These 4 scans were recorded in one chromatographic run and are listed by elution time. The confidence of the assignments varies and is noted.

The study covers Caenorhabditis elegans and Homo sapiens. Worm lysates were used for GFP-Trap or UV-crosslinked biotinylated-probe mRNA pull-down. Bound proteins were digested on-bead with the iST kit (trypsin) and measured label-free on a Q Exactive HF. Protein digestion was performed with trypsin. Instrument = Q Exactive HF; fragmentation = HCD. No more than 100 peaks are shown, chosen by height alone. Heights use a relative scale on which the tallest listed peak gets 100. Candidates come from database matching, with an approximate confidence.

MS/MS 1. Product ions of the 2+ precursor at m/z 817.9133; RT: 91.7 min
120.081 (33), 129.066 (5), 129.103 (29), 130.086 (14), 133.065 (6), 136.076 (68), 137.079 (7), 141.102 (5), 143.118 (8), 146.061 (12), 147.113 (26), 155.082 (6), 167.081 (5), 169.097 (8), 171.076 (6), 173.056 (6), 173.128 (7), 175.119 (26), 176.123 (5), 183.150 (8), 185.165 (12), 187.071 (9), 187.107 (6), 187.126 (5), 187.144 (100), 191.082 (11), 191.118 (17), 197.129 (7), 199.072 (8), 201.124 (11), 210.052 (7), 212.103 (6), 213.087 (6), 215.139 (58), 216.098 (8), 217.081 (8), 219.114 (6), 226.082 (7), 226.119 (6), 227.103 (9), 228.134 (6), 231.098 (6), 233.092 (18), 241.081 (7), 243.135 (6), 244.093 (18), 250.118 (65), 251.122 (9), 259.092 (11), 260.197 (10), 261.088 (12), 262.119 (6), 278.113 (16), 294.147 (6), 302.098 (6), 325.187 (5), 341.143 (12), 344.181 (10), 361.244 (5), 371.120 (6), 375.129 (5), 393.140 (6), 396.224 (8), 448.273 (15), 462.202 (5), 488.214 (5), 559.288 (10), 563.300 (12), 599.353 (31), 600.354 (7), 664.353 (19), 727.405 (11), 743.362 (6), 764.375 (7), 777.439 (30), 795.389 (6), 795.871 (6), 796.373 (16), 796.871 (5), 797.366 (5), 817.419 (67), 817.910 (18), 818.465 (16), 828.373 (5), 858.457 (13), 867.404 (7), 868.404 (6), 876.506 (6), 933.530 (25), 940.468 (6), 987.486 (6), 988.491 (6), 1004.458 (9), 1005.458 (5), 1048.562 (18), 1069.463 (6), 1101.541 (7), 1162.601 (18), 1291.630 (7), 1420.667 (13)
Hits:
* TLEENN[Deamidated]GVLTDSTLK (0.98)
Explained peaks: {"147.113": "y1", "260.197": "y2", "361.244": "y3", "448.273": "y4", "563.300": "y5", "664.353": "y6", "777.439": "y7", "876.506": "y8", "933.530": "y9", "1048.562": "y10", "1162.601": "y11", "1291.630": "y12", "1420.667": "y13", "215.139": "b2", "344.181": "b3", "129.103": "y1-H2O", "130.086": "y1-NH3", "197.129": "b2-H2O", "187.144": "a2", "817.910": "p++"}

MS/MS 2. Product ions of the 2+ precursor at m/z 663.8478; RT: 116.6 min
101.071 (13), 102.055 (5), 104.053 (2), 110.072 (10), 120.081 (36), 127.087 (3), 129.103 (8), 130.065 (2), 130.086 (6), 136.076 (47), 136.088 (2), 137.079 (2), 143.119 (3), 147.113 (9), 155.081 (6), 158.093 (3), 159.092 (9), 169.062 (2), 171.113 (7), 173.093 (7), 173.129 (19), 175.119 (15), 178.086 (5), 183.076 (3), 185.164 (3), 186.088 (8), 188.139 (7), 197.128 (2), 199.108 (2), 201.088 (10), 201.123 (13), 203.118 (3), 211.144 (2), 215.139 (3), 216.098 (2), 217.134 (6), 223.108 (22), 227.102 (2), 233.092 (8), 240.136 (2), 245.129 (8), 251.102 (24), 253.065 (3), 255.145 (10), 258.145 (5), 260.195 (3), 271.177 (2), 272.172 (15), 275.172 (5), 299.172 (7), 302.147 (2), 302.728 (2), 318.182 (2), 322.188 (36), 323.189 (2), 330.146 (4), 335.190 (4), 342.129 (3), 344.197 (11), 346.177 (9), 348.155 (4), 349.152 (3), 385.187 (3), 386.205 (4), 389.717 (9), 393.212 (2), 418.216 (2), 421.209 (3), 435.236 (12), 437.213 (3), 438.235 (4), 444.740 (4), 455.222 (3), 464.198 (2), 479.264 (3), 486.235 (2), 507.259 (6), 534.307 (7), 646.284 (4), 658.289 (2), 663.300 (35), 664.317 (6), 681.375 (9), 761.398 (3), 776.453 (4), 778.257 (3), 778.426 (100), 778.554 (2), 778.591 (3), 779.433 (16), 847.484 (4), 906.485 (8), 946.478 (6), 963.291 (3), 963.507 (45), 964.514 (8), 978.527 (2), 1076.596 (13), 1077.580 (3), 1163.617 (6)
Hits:
* EAFMALNTLSTK isolated at M+1 (0.50)
Explained peaks: {"147.113": "y1", "335.190": "y3", "776.453": "y7", "847.484": "y8", "978.527": "y9", "201.088": "b2", "348.155": "b3", "129.103": "y1-H2O", "130.086": "y1-NH3", "183.076": "b2-H2O", "330.146": "b3-H2O", "102.055": "a1", "173.093": "a2", "104.053": "imm. M", "120.081": "imm. F"}

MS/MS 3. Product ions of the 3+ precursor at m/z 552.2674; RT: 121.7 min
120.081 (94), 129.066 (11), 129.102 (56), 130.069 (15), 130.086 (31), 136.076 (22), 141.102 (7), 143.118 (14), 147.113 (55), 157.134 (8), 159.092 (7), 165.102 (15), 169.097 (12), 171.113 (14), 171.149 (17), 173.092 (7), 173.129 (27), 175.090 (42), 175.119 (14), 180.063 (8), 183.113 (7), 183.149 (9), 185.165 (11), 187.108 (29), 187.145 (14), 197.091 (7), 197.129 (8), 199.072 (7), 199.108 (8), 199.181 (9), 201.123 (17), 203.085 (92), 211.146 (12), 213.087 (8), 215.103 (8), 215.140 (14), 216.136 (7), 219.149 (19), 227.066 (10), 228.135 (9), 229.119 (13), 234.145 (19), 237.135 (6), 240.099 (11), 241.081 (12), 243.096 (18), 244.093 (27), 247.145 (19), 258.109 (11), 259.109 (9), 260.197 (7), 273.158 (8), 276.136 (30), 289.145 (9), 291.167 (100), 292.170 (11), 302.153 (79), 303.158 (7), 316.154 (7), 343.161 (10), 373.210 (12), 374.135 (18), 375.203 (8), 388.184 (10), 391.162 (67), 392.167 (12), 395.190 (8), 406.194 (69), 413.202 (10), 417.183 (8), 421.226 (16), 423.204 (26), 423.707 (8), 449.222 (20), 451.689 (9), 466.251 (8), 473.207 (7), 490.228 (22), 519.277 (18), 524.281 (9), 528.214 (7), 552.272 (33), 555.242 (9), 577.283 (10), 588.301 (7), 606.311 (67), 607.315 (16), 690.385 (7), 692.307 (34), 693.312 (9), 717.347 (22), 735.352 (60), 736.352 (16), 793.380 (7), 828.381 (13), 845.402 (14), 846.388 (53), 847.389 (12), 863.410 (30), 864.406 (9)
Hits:
* MAVFQDVQESIDGSK isolated at M+1 (0.99)
Explained peaks: {"147.113": "y1", "234.145": "y2", "291.167": "y3", "406.194": "y4", "519.277": "y5", "606.311": "y6", "735.352": "y7", "863.410": "y8", "203.085": "b2", "302.153": "b3", "449.222": "b4", "577.283": "b5", "692.307": "b6", "129.102": "y1-H2O", "130.086": "y1-NH3", "216.136": "y2-H2O", "273.158": "y3-H2O", "388.184": "y4-H2O", "588.301": "y6-H2O", "717.347": "y7-H2O", "845.402": "y8-H2O", "846.388": "y8-NH3", "423.204": "y8-H2O++", "175.090": "a2", "421.226": "a4", "143.118": "int(AV-CO)", "171.113": "int(AV)", "173.129": "int(SI-CO)", "183.113": "int(SI-H2O)", "187.108": "int(DV-CO)", "201.123": "int(SI)", "215.103": "int(DV)", "219.149": "int(VF-CO)", "228.135": "int(VQ)", "229.119": "int(ID)", "240.099": "int(QE-H2O)", "244.093": "int(QD)", "247.145": "int(VF)", "258.109": "int(QE)", "276.136": "int(FQ)", "316.154": "int(SID)", "343.161": "int(QDV)", "375.203": "int(VFQ)", "391.162": "int(FQD)", "490.228": "int(VFQD)", "120.081": "imm. F", "292.170": "y3 iso1", "303.158": "b3 iso1", "392.167": "int(FQD) iso1", "423.707": "y8-H2O++ iso1", "607.315": "y6 iso1", "693.312": "b6 iso1", "736.352": "y7 iso1", "847.389": "y8-NH3 iso1", "864.406": "y8 iso1"}

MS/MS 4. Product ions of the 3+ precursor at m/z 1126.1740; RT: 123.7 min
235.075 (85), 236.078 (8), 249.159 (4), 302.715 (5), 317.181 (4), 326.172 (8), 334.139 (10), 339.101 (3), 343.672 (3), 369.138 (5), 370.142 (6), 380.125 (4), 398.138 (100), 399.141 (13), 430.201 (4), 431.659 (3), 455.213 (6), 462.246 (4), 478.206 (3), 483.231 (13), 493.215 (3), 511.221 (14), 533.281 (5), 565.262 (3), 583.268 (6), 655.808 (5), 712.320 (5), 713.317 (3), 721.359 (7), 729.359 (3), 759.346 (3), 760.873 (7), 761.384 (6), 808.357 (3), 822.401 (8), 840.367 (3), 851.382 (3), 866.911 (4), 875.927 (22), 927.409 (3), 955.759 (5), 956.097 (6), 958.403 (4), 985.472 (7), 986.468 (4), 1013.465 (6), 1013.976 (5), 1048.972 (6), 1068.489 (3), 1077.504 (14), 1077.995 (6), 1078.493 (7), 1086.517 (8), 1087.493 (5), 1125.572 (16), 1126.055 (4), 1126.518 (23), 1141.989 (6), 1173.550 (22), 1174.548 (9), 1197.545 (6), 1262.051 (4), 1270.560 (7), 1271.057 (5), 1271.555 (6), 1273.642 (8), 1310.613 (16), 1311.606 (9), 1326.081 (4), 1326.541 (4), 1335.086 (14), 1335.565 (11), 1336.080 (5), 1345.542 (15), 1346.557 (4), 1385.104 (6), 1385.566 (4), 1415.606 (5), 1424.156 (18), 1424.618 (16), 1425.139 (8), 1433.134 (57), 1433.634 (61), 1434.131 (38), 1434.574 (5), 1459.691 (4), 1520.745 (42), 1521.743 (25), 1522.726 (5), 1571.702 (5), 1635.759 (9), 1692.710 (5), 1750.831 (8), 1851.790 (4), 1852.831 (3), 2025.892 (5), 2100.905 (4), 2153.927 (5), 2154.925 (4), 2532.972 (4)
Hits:
* SM[Oxidation]YLPVEEQEGASSSEDPLHSTYTSTATWR isolated at M+1 (0.99)
Explained peaks: {"462.246": "y3", "533.281": "y4", "721.359": "y6", "822.401": "y7", "985.472": "y8", "1086.517": "y9", "1173.550": "y10", "1310.613": "y11", "655.808": "y11++", "1520.745": "y13", "760.873": "y13++", "1635.759": "y14", "2025.892": "y18", "1013.465": "y18++", "1048.972": "y19++", "2153.927": "y20", "1077.504": "y20++", "1141.989": "y21++", "1270.560": "y23++", "1335.086": "y24++", "1433.134": "y26++", "235.075": "b2", "398.138": "b3", "511.221": "b4", "1068.489": "y20-H2O++", "1197.545": "y22-NH3++", "1262.051": "y23-NH3++", "1326.081": "y24-H2O++", "1326.541": "y24-NH3++", "1424.156": "y26-H2O++", "1424.618": "y26-NH3++", "334.139": "b3-CH4SO", "380.125": "b3-H2O", "493.215": "b4-H2O", "370.142": "a3", "326.172": "int(PVE)", "455.213": "int(PVEE)", "583.268": "int(PVEEQ)", "236.078": "b2 iso1", "399.141": "b3 iso1", "986.468": "y8 iso1", "1174.548": "y10 iso1", "1271.057": "y23++ iso1", "1271.555": "y23++ iso2", "1311.606": "y11 iso1", "1433.634": "y26++ iso1", "1434.131": "y26++ iso2", "1521.743": "y13 iso1", "2154.925": "y20 iso1"}